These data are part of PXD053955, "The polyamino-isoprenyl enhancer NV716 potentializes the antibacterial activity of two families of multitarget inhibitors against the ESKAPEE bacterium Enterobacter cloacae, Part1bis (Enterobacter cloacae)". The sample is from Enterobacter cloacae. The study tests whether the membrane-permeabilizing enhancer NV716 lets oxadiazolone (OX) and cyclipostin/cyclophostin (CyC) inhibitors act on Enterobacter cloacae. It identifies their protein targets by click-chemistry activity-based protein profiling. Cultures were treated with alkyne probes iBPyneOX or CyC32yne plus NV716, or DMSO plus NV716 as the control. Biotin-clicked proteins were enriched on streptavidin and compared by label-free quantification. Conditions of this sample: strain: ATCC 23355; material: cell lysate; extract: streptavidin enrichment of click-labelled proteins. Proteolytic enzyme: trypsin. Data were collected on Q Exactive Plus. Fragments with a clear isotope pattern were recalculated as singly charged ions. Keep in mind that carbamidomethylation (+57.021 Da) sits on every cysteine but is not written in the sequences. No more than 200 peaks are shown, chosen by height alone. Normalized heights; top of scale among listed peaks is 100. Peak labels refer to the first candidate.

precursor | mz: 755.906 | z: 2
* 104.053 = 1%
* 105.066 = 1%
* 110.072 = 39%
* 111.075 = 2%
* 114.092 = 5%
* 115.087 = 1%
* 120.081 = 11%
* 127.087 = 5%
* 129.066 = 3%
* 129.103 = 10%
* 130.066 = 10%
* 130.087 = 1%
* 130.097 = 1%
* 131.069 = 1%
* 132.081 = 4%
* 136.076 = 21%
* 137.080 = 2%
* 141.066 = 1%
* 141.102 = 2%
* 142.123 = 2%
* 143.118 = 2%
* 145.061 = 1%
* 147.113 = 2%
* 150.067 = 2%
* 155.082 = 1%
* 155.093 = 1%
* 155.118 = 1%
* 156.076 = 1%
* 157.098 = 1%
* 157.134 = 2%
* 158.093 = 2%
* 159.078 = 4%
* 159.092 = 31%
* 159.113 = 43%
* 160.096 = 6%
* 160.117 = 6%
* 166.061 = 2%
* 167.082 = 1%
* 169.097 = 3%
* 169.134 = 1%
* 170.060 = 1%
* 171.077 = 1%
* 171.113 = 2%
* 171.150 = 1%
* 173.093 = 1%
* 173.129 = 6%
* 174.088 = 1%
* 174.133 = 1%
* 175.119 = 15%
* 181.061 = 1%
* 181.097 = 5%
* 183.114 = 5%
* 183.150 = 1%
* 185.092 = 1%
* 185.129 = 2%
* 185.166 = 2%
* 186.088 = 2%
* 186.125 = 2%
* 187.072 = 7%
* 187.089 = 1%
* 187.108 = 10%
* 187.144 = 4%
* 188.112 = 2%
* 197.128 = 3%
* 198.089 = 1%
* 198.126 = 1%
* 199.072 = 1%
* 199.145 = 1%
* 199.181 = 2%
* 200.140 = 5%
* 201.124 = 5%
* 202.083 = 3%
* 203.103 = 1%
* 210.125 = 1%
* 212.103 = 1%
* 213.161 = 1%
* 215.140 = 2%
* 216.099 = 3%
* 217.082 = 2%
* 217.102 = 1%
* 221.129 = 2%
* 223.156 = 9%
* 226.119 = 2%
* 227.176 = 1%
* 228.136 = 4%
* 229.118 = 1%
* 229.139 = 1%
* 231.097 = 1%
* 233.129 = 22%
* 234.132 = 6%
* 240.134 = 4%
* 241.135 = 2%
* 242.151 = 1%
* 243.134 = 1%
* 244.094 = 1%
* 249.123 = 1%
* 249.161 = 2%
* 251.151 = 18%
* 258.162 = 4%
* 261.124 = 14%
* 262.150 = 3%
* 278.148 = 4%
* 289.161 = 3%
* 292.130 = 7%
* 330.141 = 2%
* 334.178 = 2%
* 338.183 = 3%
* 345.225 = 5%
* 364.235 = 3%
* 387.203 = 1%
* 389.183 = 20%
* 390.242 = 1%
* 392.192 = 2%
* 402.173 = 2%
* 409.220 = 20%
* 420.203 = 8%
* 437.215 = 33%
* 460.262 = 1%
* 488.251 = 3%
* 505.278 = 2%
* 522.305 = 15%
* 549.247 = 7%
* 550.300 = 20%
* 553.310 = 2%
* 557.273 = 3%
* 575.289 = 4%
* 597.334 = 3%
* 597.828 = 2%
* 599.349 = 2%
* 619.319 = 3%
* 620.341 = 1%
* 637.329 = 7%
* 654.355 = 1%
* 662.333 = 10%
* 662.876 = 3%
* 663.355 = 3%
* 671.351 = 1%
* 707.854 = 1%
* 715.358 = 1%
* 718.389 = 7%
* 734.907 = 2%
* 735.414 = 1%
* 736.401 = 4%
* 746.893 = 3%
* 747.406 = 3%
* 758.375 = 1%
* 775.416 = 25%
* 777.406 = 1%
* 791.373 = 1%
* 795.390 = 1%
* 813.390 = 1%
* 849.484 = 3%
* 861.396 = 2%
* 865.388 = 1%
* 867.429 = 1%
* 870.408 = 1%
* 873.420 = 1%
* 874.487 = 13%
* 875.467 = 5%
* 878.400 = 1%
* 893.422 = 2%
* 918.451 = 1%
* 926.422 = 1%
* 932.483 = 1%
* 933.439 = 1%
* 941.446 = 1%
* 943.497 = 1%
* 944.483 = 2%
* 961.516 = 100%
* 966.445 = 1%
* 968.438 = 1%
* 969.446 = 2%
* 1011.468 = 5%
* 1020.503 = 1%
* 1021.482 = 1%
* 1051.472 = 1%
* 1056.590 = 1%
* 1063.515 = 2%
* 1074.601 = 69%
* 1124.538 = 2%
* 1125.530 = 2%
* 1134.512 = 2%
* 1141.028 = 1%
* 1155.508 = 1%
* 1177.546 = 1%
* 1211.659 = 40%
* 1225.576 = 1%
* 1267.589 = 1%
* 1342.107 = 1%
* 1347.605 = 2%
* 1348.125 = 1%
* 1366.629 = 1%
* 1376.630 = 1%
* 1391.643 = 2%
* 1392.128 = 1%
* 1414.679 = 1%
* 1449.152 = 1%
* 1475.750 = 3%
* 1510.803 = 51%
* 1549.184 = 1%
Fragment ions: 175.119 [y1 +R] | 420.203 [y3 +NM] | 549.247 [y4 +E] | 662.333 [y5 +I] | 775.416 [y6 +L] | 874.487 [y7 +V] | 961.516 [y8 +S] | 1074.601 [y9 +L] | 1211.659 [y10 +H] | 662.876 [y11++ +L] | 187.072 [b2 +GE] | 437.215 [b4 +LH] | 550.300 [b5 +L] | 637.329 [b6 +S] | 736.401 [b7 +V] | 849.484 [b8 +L] | 158.093 [y1-NH3] | 943.497 [y8-H2O] | 944.483 [y8-NH3] | 1056.590 [y9-H2O] | 597.334 [y10-H2O++] | 619.319 [b6-H2O] | 718.389 [b7-H2O] | 159.078 [a2] | 409.220 [a4] | 522.305 [a5] | 1510.803 [parent] | 159.113 [internal-SV-CO] | 169.097 [internal-SV-H2O] | 173.129 [internal-LS-CO] | 183.114 [internal-LS-H2O] | 185.166 [internal-VL-CO] | 187.108 [internal-SV] | 199.181 [internal-LI-CO] | 201.124 [internal-LS] | 213.161 [internal-VL] | 215.140 [internal-EL-CO] | 216.099 [internal-EN-CO] | 223.156 [internal-LH-CO] | 227.176 [internal-LI] | 243.134 [internal-EL] | 244.094 [internal-EN] | 251.151 [internal-LH] | 338.183 [internal-HLS] | 364.235 [internal-LHL] | 104.053 [M immonium] | 110.072 [H immonium] | 111.075 [H immonium isotope] | 160.117 [internal-SV-CO isotope] | 174.133 [internal-LS-CO isotope] | 188.112 [internal-SV isotope] | 217.102 [internal-EN-CO isotope]
First choice: GELHLSVLIENMR (0.99)
Chemical formula: C65H111N19O20S
Monoisotopic mass: 1509.7973 Da
Explained intensity: 61%
Bond coverage: 10 of 12
Residues the ladder does not order: G1-E2, N11-M12